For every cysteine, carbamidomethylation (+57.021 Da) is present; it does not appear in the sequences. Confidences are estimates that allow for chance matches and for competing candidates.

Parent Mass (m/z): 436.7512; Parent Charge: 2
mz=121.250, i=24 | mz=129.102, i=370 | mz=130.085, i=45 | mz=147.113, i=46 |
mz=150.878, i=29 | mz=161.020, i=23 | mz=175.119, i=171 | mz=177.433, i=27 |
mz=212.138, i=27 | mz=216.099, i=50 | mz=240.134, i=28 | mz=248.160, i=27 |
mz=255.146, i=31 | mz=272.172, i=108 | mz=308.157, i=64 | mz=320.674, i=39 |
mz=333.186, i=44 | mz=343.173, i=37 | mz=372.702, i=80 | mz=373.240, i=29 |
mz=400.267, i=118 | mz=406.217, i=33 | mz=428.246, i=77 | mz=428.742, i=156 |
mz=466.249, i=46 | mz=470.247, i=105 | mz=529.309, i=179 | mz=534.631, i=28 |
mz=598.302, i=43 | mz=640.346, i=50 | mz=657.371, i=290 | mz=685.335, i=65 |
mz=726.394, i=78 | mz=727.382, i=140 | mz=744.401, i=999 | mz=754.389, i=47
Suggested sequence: KSQEKPR
How sure: 0.99
PTMs: none
Monoisotopic mass: 871.4876 Da
Precursor mass error: +0.3 ppm
Explained intensity: 58%
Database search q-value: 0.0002
Organism: Homo sapiens
Neutral mass: 871.488 Da
Ion assignments:
175.119: y1
272.172: y2
400.267: y3
529.309: y4
657.371: y5
744.401: y6
372.702: y6^2+
255.146: y2-NH3
640.346: y5-NH3
320.674: y5-NH3^2+
726.394: y6-H2O
216.099: int(SQ)

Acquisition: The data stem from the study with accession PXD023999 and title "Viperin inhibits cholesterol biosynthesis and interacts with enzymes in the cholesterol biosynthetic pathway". The sample was sourced from Homo sapiens. Sample details: strain: HEK293T; material: cells; genotype: 3x-FLAG empty vector; treatment: anti-FLAG pull-down; extract: anti-FLAG immunoprecipitation. Protease used: trypsin. These are HCD spectra acquired on Orbitrap Fusion.